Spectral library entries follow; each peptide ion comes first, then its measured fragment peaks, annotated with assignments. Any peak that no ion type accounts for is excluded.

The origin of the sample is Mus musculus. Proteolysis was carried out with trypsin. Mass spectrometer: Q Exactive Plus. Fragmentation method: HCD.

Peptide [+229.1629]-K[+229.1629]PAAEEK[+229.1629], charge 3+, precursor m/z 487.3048
230.169, 1.00 = intact tag
294.216, 0.19 = b1++
376.273, 0.20 = y1
378.261, 0.07 = b3++
413.779, 0.05 = b4++
437.246, 0.03 = y6++
478.301, 0.06 = b5++
505.317, 0.09 = y2
542.823, 0.03 = b6++
587.424, 0.09 = b1
634.359, 0.06 = y3
705.394, 0.08 = y4
776.433, 0.05 = y5
873.483, 0.26 = y6
Est. probability: 0.99

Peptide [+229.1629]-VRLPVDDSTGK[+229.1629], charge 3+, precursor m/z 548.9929
230.169, 1.00 = intact tag
243.173, 0.20 = b2++
312.155, 0.06 = int(PVD)
376.274, 0.29 = y1
433.296, 0.39 = y2
455.288, 0.58 = b6++
468.311, 0.16 = b2-NH3
512.802, 0.54 = b7++
534.346, 0.12 = y3
542.990, 0.06 = prec-H2O+++
581.395, 0.43 = b3-NH3
621.376, 0.34 = y4
736.401, 0.22 = y5
851.425, 0.10 = y6
1047.540, 0.06 = y8
Est. probability: 0.99

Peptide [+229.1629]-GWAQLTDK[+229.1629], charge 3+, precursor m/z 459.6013
101.071, 0.09 = Q immonium
230.169, 0.55 = intact tag
287.191, 0.13 = b1
376.274, 1.00 = y1
445.275, 0.14 = a2
473.269, 0.27 = b2
491.301, 0.27 = y2
516.311, 0.08 = a3
544.307, 0.35 = b3
592.348, 0.29 = y3
644.368, 0.07 = a4
672.364, 0.31 = b4
705.431, 0.06 = y4
Est. probability: 0.99